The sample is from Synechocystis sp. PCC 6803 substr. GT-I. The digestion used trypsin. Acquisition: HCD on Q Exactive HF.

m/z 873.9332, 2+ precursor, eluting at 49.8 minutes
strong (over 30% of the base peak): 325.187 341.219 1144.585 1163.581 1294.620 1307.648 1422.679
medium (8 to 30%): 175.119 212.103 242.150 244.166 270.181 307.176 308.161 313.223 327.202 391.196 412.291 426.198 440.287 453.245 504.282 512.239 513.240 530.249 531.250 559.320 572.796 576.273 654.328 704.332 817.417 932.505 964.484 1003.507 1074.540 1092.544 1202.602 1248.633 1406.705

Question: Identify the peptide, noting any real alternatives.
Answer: {"NPIQMAQFLQGQTDR": 0.99}

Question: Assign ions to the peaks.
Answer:
m/z 1422.68: y12
m/z 1294.62: y11
m/z 1163.58: y10
m/z 325.19: b3
m/z 964.48: y8
m/z 1092.54: y9
m/z 817.42: y7
m/z 308.16: b3-NH3
m/z 453.25: b4
m/z 242.15: internal-IQ
m/z 576.27: y5
m/z 704.33: y6
m/z 175.12: y1
m/z 212.10: b2
m/z 1074.54: y9-H2O
m/z 391.20: y3
m/z 307.18: b3-H2O

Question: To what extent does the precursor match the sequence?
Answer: Referenced to the computed m/z of 873.9332, the error is 0.0 ppm.

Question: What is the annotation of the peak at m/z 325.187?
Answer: The peak at m/z 325.187 is the ion b3, which here means the first 3 residues (NPI), charge 1+.

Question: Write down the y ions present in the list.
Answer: y1, y3, y5, y6, y7, y8, y9, y10, y11 and y12.

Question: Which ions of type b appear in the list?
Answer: b2, b3 and b4.